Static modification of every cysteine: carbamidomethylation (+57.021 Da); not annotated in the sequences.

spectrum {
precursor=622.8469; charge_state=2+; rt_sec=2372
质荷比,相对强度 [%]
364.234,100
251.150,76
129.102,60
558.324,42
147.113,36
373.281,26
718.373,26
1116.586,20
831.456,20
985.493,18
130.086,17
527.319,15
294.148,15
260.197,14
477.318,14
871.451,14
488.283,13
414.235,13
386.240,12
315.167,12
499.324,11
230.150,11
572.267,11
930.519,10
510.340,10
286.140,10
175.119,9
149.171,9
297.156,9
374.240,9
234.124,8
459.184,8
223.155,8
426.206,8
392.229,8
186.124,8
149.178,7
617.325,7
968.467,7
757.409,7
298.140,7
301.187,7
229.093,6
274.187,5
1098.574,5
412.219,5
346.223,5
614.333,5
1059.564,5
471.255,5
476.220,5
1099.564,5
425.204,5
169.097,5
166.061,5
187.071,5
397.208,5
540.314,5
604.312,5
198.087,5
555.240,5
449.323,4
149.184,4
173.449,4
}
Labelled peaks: {"y1-H2O": 129.102, "y1": 147.113, "y6": 718.373, "y10": 1116.586, "y7": 831.456, "b9": 985.493, "y1-NH3": 130.086, "b5": 527.319, "y2": 260.197, "b8": 871.451, "y4": 488.283, "b4": 414.235, "a4": 386.240, "b3": 315.167, "a5": 499.324, "y8": 930.519, "GEV internal": 286.140, "b3-H2O": 297.156, "y3": 374.240, "TENN internal": 459.184, "b2": 186.124, "y5": 617.325, "b9-NH3": 968.467, "b7": 757.409, "b3-NH3": 298.140, "b10": 1098.574, "precursor-NH3++": 614.333, "y9": 1059.564, "y4-NH3": 471.255, "y10-NH3": 1099.564, "b2-NH3": 169.097, "b4-NH3": 397.208}
Best hit: KGEVITENNIK, 0.99
Modified residues: none
Chemical formula: C53H93N15O19
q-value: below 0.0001
Protein: Pseudaminic acid synthase (pseI, D5RFF8)
Position in protein: 456-466
Species: Fusobacterium nucleatum

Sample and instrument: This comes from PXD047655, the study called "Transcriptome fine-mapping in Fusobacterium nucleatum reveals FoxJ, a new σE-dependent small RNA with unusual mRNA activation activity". The sample comes from Fusobacterium nucleatum subsp. nucleatum ATCC 23726. Proteolysis was carried out with trypsin. Run on Orbitrap Fusion, fragmented with HCD.